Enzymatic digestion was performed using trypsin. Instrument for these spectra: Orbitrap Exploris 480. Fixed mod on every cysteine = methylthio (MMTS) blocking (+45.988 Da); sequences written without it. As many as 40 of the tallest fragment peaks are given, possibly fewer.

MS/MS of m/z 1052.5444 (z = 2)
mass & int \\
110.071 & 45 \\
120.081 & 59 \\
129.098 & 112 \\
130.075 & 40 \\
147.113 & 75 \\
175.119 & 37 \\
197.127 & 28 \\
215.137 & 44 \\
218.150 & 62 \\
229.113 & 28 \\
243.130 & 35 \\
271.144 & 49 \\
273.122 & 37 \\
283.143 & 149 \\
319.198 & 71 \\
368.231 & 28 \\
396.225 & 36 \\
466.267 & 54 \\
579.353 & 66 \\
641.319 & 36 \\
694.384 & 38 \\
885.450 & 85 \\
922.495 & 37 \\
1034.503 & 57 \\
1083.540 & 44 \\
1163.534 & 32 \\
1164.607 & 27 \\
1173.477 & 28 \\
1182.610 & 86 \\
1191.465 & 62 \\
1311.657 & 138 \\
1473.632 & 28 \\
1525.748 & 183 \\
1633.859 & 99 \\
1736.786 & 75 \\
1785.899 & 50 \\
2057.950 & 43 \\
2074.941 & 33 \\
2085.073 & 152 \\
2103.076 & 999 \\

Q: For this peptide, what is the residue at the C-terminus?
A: Lysine, K.

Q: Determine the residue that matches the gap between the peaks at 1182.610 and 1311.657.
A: That is a gap of 129.047, so it matches glutamate (E) (residue mass 129.043).

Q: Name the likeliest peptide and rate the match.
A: EILDSRGNPTVEVDLFTAK
Conf.: 99%

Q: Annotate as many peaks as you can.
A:
- immonium F, 120.08
- y1, 147.11
- a2, 215.14
- y2, 218.15
- b2, 243.13
- y3, 319.20
- y4, 466.27
- y5, 579.35
- PTVEVD internal, 641.32
- y6, 694.38
- b8, 885.45
- y8, 922.50
- b10, 1083.54
- b11-H2O, 1164.61
- b11, 1182.61
- b12, 1311.66
- b14, 1525.75
- y15, 1633.86
- b16, 1785.90